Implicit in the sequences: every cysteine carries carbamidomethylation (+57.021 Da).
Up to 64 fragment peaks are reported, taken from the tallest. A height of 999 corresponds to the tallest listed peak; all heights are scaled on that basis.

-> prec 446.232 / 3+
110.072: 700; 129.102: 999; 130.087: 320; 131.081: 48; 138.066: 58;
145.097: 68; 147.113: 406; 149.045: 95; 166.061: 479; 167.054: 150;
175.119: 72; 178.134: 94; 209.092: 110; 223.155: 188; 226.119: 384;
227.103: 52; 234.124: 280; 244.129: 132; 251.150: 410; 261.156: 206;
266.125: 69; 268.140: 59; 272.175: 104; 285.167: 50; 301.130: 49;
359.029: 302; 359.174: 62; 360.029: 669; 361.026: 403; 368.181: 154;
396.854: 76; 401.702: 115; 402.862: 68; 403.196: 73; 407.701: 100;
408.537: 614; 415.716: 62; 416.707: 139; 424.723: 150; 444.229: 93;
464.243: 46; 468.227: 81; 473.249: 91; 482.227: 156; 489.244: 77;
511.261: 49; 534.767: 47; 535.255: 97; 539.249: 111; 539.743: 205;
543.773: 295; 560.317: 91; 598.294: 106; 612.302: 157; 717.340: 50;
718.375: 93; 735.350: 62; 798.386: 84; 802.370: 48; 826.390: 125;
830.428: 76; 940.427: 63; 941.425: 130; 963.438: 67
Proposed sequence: IHQRPESPMNK (secure)
Formula: C56H93N19O17S | Theoretical neutral mass: 1335.6718 Da | Bonds covered: 7 of 10 | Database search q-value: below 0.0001 | Protein: Kinesin motor domain-containing protein (CHLRE_12g546100v5, A0A2K3D6I6) | Location: 966-976 | Protein's organism: Chlamydomonas reinhardtii | Precursor neutral mass: 1335.674 Da | Order not shown by the fragments: Q3-R4, P5-S7
Fragment ions:
110.072: 700 "immonium H"; 129.102: 999 "y1-H2O"; 130.087: 320 "y1-NH3"; 131.081: 48 "y2++"; 138.066: 58 "unassigned";
145.097: 68 "unassigned"; 147.113: 406 "y1"; 149.045: 95 "unassigned"; 166.061: 479 "unassigned"; 167.054: 150 "unassigned";
175.119: 72 "unassigned"; 178.134: 94 "unassigned"; 209.092: 110 "unassigned"; 223.155: 188 "a2"; 226.119: 384 "unassigned";
227.103: 52 "unassigned"; 234.124: 280 "unassigned"; 244.129: 132 "y2-NH3"; 251.150: 410 "b2"; 261.156: 206 "y2";
266.125: 69 "unassigned"; 268.140: 59 "unassigned"; 272.175: 104 "unassigned"; 285.167: 50 "unassigned"; 301.130: 49 "unassigned";
359.029: 302 "unassigned"; 359.174: 62 "unassigned"; 360.029: 669 "unassigned"; 361.026: 403 "unassigned"; 368.181: 154 "unassigned";
396.854: 76 "unassigned"; 401.702: 115 "unassigned"; 402.862: 68 "unassigned"; 403.196: 73 "unassigned"; 407.701: 100 "unassigned";
408.537: 614 "y10+++"; 415.716: 62 "b7-H2O++"; 416.707: 139 "unassigned"; 424.723: 150 "b7++"; 444.229: 93 "unassigned";
464.243: 46 "b8-H2O++"; 468.227: 81 "unassigned"; 473.249: 91 "b8++"; 482.227: 156 "unassigned"; 489.244: 77 "y4";
511.261: 49 "int. QRPE"; 534.767: 47 "y9-H2O++"; 535.255: 97 "y9-NH3++"; 539.249: 111 "unassigned"; 539.743: 205 "unassigned";
543.773: 295 "y9++"; 560.317: 91 "unassigned"; 598.294: 106 "unassigned"; 612.302: 157 "y10++"; 717.340: 50 "unassigned";
718.375: 93 "unassigned"; 735.350: 62 "unassigned"; 798.386: 84 "unassigned"; 802.370: 48 "y7"; 826.390: 125 "unassigned";
830.428: 76 "b7-H2O"; 940.427: 63 "unassigned"; 941.425: 130 "unassigned"; 963.438: 67 "unassigned"

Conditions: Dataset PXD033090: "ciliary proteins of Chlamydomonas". Biological source: Chlamydomonas reinhardtii. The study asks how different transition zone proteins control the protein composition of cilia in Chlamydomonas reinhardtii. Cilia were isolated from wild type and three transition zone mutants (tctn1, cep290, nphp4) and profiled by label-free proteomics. Sample conditions: strain: 21gr (CC-1690, mt+); genotype: wild type; material: cilia. The protease used was trypsin. The instrument was Q Exactive HF, and the fragmentation method was HCD.